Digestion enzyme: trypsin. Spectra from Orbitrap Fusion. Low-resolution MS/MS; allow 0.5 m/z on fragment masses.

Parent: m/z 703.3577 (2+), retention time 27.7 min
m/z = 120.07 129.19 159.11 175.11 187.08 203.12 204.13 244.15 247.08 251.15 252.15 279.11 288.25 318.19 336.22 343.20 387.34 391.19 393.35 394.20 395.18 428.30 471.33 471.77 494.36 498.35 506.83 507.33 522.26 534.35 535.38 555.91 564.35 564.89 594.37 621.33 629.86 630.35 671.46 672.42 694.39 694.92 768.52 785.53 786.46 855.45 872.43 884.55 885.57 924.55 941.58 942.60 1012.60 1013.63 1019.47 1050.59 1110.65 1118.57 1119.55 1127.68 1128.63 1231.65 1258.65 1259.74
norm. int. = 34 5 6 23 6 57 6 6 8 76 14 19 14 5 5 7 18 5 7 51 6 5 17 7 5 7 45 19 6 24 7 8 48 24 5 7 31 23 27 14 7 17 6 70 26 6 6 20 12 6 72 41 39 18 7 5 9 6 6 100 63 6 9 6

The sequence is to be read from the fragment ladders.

The precursor m/z of 703.3577 at charge 2+ translates to a neutral mass of 1404.701 Da.

y ions read from the C-terminal end; the starting point is water plus a proton (19.018):
y1 175.11: +156.09 = R
y2 288.25: +113.14 = L/I
y3 387.34: +99.09 = V
y4 534.35: +147.01 = F
y5 671.46: +137.11 = H
y6 785.53: +114.07 = N
y7 884.55: +99.02 = V
y8 941.58: +57.03 = G
y9 1012.60: +71.02 = A
y10 1127.68: +115.08 = D
y11 1258.65: +130.97 = M
Last y -> MH+ (whole peptide): 147.06 = F

Take a proton (1.007) as the start and read the b series from the N-terminus:
b2 279.11: +278.10 = a gap that fits D + Y, or F + M, or M + M(+15.99) (order open)
b3 394.20: +115.09 = D
b? 522.26: +128.06 = a gap that fits K/Q, or A + G (order open)
b? 621.33: +99.07 = V
b? 872.43: +251.10 = a gap that fits H + N (order open)
b? 1019.47: +147.04 = F
b? 1118.57: +99.10 = V
b? 1231.65: +113.08 = L/I
MH+ - H2O - last b ion: 156.05 = R

For the matched peptide, FMDAGVNHFVIR, the calculated mass is 1404.697 Da. These steps cannot tell L from I.

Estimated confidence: confident
What each peak is: y_10 (1127.68); a_2 (251.15); y_8 (941.58); y_6 (785.53); y_10 iso1 (1128.63); b_3 (394.20); y_10++ (564.35); y_9++ (506.83); y_8 iso1 (942.60); y_9 (1012.60); y_11++ (629.86); y_5 (671.46); y_6 iso1 (786.46); y_4 (534.35); y_1 (175.11); y_7 (884.55); b_2 (279.11); y_9 iso1 (1013.63); y_3 (387.34); y_8++ (471.33); y_2 (288.25); y_5 iso1 (672.42); y_7 iso1 (885.57); y_11 (1258.65); y_10-NH3 (1110.65); b_9 (1019.47); y_6++ (393.35); precursor-H2O++ (694.39); b_6 (621.33); y_4 iso1 (535.38); b_8-NH3 (855.45); y_6-NH3 (768.52); b_11 (1231.65); y_11 iso1 (1259.74); b_5 (522.26); b_10 (1118.57); b_8 (872.43); b_3 iso1 (395.18); y_8-NH3 (924.55); a_5 (494.36)